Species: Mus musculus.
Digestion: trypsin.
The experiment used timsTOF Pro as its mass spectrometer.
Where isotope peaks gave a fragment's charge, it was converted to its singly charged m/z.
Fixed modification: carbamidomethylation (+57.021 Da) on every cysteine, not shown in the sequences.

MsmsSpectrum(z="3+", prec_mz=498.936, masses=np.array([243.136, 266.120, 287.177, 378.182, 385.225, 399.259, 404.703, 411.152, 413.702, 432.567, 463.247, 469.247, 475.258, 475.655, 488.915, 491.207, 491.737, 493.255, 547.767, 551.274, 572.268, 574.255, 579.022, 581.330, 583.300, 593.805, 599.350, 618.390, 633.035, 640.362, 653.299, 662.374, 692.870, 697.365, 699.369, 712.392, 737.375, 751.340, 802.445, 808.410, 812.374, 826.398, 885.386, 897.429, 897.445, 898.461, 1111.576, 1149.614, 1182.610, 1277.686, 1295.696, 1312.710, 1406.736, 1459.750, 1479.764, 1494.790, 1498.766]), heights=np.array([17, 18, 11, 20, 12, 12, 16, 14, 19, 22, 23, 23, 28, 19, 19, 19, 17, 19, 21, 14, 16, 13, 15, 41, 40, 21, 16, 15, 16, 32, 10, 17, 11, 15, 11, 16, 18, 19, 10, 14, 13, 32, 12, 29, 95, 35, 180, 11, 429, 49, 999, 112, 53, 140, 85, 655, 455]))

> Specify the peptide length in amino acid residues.
The peptide is 14 residues long.

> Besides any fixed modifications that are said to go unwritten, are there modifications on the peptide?
Yes, it bears hydroxyisobutyrylation on K5.

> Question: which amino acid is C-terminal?
Residue: lysine (K).

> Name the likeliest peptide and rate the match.
AQLAK[hydroxyisobutyryl]AEDGHAVAK (good)

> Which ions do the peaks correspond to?
y12 at 1295.696; prec at 1494.790; y11 at 1182.610; y10 at 1111.576; y9 at 897.445; y13-NH3 at 1406.736; y12-H2O at 1277.686; b5-NH3 at 581.330; y11-NH3²⁺ at 583.300; y8 at 826.398; y13³⁺ at 475.258; prec-NH3³⁺ at 493.255; y8²⁺ at 413.702; y13²⁺ at 712.392; y8-H2O²⁺ at 404.703; y7 at 697.365; int(LAK[hydroxyisobutyryl]) at 399.259